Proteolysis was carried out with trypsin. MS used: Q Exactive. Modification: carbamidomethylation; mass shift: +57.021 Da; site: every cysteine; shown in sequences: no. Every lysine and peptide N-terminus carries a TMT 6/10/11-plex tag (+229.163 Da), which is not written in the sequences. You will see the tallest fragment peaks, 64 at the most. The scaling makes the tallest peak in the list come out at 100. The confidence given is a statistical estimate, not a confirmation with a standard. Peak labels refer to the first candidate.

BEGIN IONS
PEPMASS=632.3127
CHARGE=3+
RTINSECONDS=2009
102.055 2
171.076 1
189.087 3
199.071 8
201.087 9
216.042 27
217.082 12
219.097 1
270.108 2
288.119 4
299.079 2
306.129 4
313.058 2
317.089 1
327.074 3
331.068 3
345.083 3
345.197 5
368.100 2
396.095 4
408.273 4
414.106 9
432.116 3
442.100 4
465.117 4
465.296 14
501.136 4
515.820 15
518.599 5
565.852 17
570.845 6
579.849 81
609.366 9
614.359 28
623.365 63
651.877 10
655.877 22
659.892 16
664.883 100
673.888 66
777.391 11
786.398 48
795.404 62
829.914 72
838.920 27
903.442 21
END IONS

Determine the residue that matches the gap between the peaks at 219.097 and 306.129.
Difference 87.032, in line with serine (S) (residue mass 87.032).

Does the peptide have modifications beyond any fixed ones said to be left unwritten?
Yes, phosphorylation on Y9.

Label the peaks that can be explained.
imm(E) = 102.06; internal-ST-H2O = 171.08; internal-ST = 189.09; internal-SE-H2O = 199.07; y2-H2O = 201.09; imm(Y(ph)) = 216.04; internal-SE = 217.08; y2 = 219.10; y3-H2O = 288.12; y3 = 306.13; internal-Y[Phospho]S-H2O = 313.06; internal-TY[Phospho]-CO = 317.09; internal-TY[Phospho]-H2O = 327.07; internal-Y[Phospho]S = 331.07; internal-TY[Phospho] = 345.08; b1 = 345.20; b3²⁺ = 408.27; internal-STY[Phospho]-H2O = 414.11; internal-STY[Phospho] = 432.12; b4²⁺ = 465.30; b5²⁺ = 515.82; b6-H2O²⁺ = 570.85; b6²⁺ = 579.85; b7-H2O²⁺ = 614.36; b7²⁺ = 623.37; b8-H2O²⁺ = 664.88; b8²⁺ = 673.89; b9-H2O²⁺ = 786.40; b9²⁺ = 795.40; b10-H2O²⁺ = 829.91; b10²⁺ = 838.92; b11²⁺ = 903.44

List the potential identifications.
DKLNTQSTY[Phospho]SEA - probable

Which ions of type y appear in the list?
y2 and y3.

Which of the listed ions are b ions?
b1, b3, b4, b5, b6, b7, b8, b9, b10 and b11.

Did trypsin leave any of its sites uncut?
1 skipped, after K2.